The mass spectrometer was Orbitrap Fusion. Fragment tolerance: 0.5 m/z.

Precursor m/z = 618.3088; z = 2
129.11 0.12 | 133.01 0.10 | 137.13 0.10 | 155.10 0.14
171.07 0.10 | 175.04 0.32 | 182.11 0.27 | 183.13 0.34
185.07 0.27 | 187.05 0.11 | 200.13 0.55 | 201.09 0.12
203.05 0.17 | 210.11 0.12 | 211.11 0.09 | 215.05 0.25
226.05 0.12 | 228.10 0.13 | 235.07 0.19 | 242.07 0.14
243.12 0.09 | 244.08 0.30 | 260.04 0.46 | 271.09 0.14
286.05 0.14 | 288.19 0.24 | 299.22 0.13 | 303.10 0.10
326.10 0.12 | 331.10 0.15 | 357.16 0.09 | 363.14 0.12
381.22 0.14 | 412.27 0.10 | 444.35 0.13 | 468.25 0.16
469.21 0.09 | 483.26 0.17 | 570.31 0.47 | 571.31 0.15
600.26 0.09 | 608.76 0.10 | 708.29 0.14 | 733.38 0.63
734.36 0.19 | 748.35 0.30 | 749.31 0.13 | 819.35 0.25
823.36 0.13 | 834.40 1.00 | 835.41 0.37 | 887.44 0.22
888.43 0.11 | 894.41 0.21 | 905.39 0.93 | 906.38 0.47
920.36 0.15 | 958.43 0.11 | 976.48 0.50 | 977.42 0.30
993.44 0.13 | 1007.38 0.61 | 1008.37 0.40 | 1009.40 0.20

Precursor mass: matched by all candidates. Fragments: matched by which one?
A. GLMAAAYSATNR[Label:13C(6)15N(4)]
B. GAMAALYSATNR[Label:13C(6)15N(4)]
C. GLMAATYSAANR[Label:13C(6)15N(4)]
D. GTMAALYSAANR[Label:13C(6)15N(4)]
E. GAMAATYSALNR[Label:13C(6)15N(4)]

E; GAMAATYSALNR[Label:13C(6)15N(4)].

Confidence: 0.99
Matched peaks: 129.11 -> b2; 185.07 -> y1; 242.07 -> b3-H2O; 260.04 -> b3; 299.22 -> y2; 303.10 -> a4; 331.10 -> b4; 412.27 -> y3; 483.26 -> y4; 570.31 -> y5; 571.31 -> y5 M+1; 733.38 -> y6; 734.36 -> y6 M+1; 834.40 -> y7; 835.41 -> y7 M+1; 887.44 -> y8-H2O; 905.39 -> y8; 906.38 -> y8 M+1; 958.43 -> y9-H2O; 976.48 -> y9; 977.42 -> y9 M+1